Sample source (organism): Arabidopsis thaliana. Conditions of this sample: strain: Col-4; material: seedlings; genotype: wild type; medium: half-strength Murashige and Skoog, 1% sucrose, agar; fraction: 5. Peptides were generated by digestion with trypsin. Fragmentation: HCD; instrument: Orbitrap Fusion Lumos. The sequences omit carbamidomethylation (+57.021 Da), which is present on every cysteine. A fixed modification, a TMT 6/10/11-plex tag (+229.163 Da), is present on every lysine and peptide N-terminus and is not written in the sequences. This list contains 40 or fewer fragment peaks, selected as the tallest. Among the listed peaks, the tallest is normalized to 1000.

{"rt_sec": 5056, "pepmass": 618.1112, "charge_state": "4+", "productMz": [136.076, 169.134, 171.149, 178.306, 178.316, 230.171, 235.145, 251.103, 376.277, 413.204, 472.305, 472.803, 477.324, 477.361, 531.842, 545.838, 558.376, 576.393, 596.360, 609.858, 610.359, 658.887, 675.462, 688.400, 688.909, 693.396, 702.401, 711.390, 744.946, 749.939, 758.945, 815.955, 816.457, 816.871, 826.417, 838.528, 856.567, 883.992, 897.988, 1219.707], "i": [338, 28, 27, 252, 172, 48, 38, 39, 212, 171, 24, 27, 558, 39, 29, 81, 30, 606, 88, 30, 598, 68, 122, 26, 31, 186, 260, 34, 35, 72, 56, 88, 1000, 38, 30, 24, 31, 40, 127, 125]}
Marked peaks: {"imm(Y)": 136.08, "cleaved tag": 230.17, "y_1": 376.28, "int PSID": 413.20, "b_5++": 472.31, "b_5++ 13C": 472.80, "y_2": 477.32, "b_6++": 545.84, "y_3": 576.39, "b_7++": 610.36, "b_8++": 658.89, "y_4": 675.46, "b_9-H2O++": 693.40, "b_9++": 702.40, "b_10-H2O++": 749.94, "b_10++": 758.95, "b_11++": 816.46, "y_5": 838.53, "b_4": 856.57, "b_12++": 897.99, "b_7": 1219.71}
Proposed peptide: KTPASFEPSIDYVVTK - 0.99
Monoisotopic mass: 2468.4135 Da; Matched intensity: 81%; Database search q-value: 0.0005; Neutral mass: 2468.416 Da